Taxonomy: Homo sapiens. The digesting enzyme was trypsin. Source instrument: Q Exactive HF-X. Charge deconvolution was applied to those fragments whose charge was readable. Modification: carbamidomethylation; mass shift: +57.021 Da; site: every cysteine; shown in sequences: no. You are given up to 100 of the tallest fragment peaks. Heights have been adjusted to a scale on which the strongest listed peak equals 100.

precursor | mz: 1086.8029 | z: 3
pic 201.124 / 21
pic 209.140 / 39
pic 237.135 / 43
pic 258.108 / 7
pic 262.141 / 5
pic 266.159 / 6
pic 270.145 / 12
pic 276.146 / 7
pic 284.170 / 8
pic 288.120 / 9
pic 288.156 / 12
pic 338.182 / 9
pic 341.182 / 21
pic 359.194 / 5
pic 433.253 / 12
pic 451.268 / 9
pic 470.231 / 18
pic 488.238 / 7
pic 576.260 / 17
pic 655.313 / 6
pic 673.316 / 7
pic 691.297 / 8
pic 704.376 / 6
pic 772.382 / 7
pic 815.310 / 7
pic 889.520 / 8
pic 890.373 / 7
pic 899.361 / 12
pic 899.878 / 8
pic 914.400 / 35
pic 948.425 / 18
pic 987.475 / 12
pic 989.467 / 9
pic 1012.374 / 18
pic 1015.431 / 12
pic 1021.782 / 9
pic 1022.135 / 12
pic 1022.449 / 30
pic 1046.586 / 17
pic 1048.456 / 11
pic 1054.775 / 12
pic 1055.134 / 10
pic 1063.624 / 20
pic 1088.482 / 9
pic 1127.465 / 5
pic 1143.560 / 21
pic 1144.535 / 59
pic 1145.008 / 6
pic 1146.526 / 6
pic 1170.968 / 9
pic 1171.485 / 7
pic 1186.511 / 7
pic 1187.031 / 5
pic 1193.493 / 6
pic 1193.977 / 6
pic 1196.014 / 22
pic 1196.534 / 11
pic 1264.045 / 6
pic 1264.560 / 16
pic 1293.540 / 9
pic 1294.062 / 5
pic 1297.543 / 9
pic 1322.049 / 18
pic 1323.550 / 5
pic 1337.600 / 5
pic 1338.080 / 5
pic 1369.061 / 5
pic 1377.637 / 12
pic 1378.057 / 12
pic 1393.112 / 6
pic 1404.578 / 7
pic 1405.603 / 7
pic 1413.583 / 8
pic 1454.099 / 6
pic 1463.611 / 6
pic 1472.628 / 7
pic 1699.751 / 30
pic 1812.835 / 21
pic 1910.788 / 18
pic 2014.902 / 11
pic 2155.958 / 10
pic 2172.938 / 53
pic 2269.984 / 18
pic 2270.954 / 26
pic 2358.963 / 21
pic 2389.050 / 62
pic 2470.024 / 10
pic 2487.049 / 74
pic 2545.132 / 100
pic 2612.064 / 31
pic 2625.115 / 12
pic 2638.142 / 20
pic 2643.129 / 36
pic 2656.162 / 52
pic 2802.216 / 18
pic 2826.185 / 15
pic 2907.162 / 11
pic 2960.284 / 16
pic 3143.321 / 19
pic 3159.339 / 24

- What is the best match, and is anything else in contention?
  SLSAEQGVTDGTSDIPERGNT(+79.97)DKEDNAEDK
Probability correct: 98%

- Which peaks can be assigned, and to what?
  201.124  b2
258.108  internal-EQ
262.141  y2
270.145  b3-18
288.120  internal-SAE
288.156  b3
341.182  b4-18
359.194  b4
470.231  b5-18
488.238  b5
576.260  y5
655.313  b7-18
673.316  b7
691.297  y6
772.382  b8
890.373  y15-18^2
899.361  y15^2
948.425  y8
1127.465  y20-17^2
1146.526  b12
1193.493  y21^2
1293.540  y23^2
1322.049  y24^2
1699.751  y15-98
1812.835  y16-98
1910.788  y16
2014.902  b20
2172.938  y20-98
2270.954  y20
2389.050  y22-98
2470.024  y22-17
2487.049  y22
2545.132  y24-98
2625.115  y24-18
2643.129  y24
2802.216  y26-98
2960.284  y28-98

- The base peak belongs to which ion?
  mz=2545.132; ion=y24-98; description=the last 24 residues (GVTDGTSDIPERGNTDKEDNAEDK), charge 1+ after loss of phosphoric acid

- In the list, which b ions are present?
  b2, b3, b4, b5, b7, b8, b12 and b20.

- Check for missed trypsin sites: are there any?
  Cleavage did not occur after R18 and K23; the total is 2.